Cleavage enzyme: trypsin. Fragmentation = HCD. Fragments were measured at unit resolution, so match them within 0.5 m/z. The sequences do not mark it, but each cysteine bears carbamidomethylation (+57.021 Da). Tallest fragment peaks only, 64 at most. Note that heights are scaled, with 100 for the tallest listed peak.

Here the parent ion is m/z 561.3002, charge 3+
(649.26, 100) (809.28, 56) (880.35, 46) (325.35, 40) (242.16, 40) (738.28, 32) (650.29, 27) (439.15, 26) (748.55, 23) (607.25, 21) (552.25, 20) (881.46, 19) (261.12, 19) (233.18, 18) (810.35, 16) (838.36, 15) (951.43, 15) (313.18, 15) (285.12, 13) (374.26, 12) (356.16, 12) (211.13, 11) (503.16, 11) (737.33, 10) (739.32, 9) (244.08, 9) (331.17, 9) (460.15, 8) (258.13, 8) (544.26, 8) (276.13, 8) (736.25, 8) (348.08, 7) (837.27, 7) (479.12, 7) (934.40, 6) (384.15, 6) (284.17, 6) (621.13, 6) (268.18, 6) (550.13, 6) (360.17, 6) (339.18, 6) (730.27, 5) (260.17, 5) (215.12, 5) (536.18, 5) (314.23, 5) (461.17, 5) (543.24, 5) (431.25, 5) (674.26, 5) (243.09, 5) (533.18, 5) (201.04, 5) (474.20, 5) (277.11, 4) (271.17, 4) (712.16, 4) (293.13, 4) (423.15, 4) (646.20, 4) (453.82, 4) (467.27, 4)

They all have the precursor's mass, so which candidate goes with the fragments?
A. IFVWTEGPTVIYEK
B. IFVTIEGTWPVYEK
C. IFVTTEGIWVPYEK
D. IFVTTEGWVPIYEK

IFVTTEGWVPIYEK, option D. The matched b and y ions number 7 for A, 5 for B, 10 for C and 13 for D.

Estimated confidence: near certain, 99%
What each peak is:
* 233.18 = a2
* 258.13 = y2-H2O
* 261.12 = b2
* 276.13 = y2
* 325.35 = y5²⁺
* 360.17 = b3
* 439.15 = y3
* 544.26 = b5-H2O
* 552.25 = y4
* 649.26 = y5
* 650.29 = y5+i